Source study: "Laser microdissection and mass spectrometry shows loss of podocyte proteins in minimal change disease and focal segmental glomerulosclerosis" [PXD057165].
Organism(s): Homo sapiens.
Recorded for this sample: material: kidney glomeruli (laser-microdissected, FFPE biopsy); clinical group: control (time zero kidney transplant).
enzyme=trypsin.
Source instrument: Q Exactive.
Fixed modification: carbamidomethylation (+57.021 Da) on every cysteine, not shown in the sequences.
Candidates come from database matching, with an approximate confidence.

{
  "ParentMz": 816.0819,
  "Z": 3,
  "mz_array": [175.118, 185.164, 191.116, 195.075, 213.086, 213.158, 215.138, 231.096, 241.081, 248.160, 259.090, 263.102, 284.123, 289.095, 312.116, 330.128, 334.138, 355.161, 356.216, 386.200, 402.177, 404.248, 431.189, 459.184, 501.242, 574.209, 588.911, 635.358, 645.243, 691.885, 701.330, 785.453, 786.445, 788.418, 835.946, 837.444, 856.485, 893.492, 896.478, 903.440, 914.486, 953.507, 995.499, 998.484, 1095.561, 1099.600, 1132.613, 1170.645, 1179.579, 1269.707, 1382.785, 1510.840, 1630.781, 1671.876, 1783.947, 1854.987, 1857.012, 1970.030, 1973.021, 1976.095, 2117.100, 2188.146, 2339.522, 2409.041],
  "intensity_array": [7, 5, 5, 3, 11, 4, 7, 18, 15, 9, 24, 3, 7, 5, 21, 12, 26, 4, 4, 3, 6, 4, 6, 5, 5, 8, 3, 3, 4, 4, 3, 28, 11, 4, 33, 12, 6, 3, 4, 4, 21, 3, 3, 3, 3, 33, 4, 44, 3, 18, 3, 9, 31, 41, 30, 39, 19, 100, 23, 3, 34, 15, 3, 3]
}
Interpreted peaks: {"185.164": "internal LV-CO", "213.158": "internal LV", "231.096": "a2", "241.081": "b2-H2O", "248.160": "y2", "259.090": "b2", "263.102": "internal FD", "289.095": "internal CQ", "312.116": "b3-H2O", "330.128": "b3", "334.138": "internal AFD", "386.200": "internal AGKE", "402.177": "internal ICQ", "404.248": "y4", "459.184": "b4-H2O", "501.242": "internal CQLV", "574.209": "b5-H2O", "635.358": "y13++", "645.243": "b6-H2O", "785.453": "y8", "835.946": "y16++", "896.478": "y9-H2O", "914.486": "y9", "1099.600": "y11", "1170.645": "y12", "1269.707": "y13", "1382.785": "y14", "1510.840": "y15", "1783.947": "y17", "1854.987": "y18", "1970.030": "y19", "2117.100": "y20", "2188.146": "y21"}
Possible peptides:
- EEAFDAICQLVAGKEPANVGVTK | 0.99
Modified residues: only the fixed ones
Chemical formula: C106H172N28O36S
Monoisotopic mass: 2445.2210 Da
Mass error: +1.2 ppm
Cleavages seen: 15 of 22
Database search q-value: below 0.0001
Organism: Homo sapiens
Order taken from the database: G13-K14, P16-V19, G20-V21, T22-K23